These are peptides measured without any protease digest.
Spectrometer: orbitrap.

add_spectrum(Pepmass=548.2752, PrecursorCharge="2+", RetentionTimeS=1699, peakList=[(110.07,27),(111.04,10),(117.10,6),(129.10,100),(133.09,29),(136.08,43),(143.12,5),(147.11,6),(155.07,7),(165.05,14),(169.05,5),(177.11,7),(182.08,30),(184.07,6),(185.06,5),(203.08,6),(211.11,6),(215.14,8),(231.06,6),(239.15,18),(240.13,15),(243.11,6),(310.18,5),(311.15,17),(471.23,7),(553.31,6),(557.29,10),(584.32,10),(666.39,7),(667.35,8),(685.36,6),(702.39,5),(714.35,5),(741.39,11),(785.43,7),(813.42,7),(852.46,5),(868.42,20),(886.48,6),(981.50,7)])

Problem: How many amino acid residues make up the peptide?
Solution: Residue count: 9.

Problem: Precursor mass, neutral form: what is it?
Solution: A neutral mass of 1094.536 Da follows from (m/z − 1.00728) × 2.

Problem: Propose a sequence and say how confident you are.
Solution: RQEGLTQTY, 99%

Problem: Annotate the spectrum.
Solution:
- y1, 182.08
- b4, 471.23
- b5, 584.32
- b6, 685.36
- b7, 813.42
- b6-H2O, 667.35
- imm. Y, 136.08